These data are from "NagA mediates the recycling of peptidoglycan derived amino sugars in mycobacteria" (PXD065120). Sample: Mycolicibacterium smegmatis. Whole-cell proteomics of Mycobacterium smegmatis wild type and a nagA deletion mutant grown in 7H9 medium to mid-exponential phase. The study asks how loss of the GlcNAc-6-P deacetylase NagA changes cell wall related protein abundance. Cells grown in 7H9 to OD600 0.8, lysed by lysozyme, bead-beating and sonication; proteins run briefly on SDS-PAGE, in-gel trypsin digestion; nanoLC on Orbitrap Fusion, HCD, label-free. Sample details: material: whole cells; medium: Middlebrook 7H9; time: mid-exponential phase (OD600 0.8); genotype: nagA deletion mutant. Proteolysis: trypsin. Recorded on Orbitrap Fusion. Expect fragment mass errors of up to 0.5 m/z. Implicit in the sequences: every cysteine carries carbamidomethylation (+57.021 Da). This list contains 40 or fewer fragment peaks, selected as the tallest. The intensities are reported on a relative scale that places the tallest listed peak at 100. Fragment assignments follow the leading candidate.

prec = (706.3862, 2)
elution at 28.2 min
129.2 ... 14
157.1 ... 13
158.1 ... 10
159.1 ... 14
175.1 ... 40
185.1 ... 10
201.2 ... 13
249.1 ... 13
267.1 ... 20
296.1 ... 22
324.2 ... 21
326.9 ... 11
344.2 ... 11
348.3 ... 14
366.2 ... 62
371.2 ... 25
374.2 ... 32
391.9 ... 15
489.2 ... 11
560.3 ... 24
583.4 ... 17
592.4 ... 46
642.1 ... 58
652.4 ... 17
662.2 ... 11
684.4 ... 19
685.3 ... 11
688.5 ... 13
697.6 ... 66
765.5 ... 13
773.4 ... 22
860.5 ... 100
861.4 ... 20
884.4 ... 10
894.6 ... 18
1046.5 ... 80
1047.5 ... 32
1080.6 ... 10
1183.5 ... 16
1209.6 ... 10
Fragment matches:
y1 +R 175.1
y3 +PV 371.2
y7²⁺ 391.9
y12²⁺ 642.1
y1-H2O 157.1
y6-NH3 652.4
y7-NH3 765.5
y8-NH3 894.6
y10-NH3 1080.6
a2 159.1
a4 374.2
a12 1209.6
precursor-H2O²⁺ 697.6
Putative IDs:
- EGQSVELAARPVR - good
PTMs: none
Monoisotopic mass: 1410.7579 Da
Error: -0.1 ppm
Share of listed intensity explained: 34%
Bonds covered: 4 of 12
Source protein: tRNA pseudouridine synthase B (truB, I7G914)
Residues: 142-154
Order not shown by the fragments: G2-E6, L7-R10, P11-V12